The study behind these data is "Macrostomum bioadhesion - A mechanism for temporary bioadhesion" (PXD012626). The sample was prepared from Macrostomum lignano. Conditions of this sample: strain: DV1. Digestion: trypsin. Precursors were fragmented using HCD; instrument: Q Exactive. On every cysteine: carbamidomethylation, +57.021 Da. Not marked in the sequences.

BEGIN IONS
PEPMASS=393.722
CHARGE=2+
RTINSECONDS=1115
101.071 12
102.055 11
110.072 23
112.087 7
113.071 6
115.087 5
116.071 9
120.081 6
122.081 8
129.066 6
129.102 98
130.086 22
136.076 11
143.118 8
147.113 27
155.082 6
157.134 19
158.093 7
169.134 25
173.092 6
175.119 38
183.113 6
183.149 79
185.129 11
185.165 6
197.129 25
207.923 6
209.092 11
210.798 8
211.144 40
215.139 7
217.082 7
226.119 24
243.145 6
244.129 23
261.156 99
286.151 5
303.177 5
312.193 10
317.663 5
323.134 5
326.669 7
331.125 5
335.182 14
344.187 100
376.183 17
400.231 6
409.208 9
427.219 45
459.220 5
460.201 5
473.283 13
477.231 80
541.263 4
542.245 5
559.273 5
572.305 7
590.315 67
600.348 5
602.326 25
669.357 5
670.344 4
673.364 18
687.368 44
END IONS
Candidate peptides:
#1 VPLTDNK: 0.99
Molecular formula: C34H59N9O12
Share of listed intensity explained: 70%
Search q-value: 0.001
Residues the ladder does not order: none
What each peak is: y1 (147.113) | y2 (261.156) | y3 (376.183) | y4 (477.231) | y5 (590.315) | y6 (687.368) | y6++ (344.187) | b2 (197.129) | y1-H2O (129.102) | y1-NH3 (130.086) | y2-H2O (243.145) | y2-NH3 (244.129) | y4-H2O (459.220) | y4-NH3 (460.201) | y5-H2O (572.305) | y6-H2O (669.357) | y6-NH3 (670.344) | y6-H2O++ (335.182) | a2 (169.134) | internal PL-CO (183.149) | internal PL (211.144) | internal LT (215.139) | internal TD (217.082) | internal PLT (312.193) | internal TDN (331.125) | internal PLTD (427.219) | internal PLTDN (541.263)